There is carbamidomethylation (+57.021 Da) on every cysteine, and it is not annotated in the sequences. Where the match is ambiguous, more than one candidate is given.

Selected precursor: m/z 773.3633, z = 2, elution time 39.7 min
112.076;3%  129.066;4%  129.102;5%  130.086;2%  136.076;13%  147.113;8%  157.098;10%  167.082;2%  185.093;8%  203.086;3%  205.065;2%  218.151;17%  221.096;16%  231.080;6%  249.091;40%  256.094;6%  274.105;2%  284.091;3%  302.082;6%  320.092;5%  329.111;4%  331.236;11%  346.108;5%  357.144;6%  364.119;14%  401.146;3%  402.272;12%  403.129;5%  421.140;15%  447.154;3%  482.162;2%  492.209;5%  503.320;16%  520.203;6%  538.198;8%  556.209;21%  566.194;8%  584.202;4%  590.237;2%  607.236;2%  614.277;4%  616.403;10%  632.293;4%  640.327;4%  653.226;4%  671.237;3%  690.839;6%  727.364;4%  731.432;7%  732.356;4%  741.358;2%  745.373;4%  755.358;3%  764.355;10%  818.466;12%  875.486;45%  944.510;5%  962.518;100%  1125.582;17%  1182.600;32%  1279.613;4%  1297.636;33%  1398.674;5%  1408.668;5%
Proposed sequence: M(ox)TDGYSGSDLTALAK
Confidence: 99%
Alternative assignments: none found
Calculated monoisotopic mass: 1544.7028 Da | Mass error: +6.0 ppm | Intensity explained: 85% | Cleavages seen: 14 of 14 | Precursor neutral mass: 1544.712 Da | Order taken from the database: none
Fragment matches: 129.102 y1-H2O | 130.086 y1-NH3 | 136.076 immonium Y | 147.113 y1 | 185.093 b2-CH4SO | 218.151 y2 | 221.096 a2 | 231.080 b2-H2O | 249.091 b2 | 256.094 internal TDG-H2O | 274.105 internal TDG | 331.236 y3 | 346.108 b3-H2O | 357.144 b4-CH4SO | 364.119 b3 | 402.272 y4 | 403.129 b4-H2O | 421.140 b4 | 503.320 y5 | 520.203 b5-CH4SO | 556.209 a5 | 566.194 b5-H2O | 584.202 b5 | 607.236 b6-CH4SO | 616.403 y6 | 653.226 b6-H2O | 671.237 b6 | 690.839 y14-H2O(2+) | 731.432 y7 | 741.358 precursor-CH4SO(2+) | 764.355 precursor-H2O(2+) | 818.466 y8 | 875.486 y9 | 944.510 y10-H2O | 962.518 y10 | 1125.582 y11 | 1182.600 y12 | 1279.613 y13-H2O | 1297.636 y13 | 1398.674 y14

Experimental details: Material from Homo sapiens was analysed. Proteins were subjected to digestion with trypsin. Precursor fragmentation: HCD.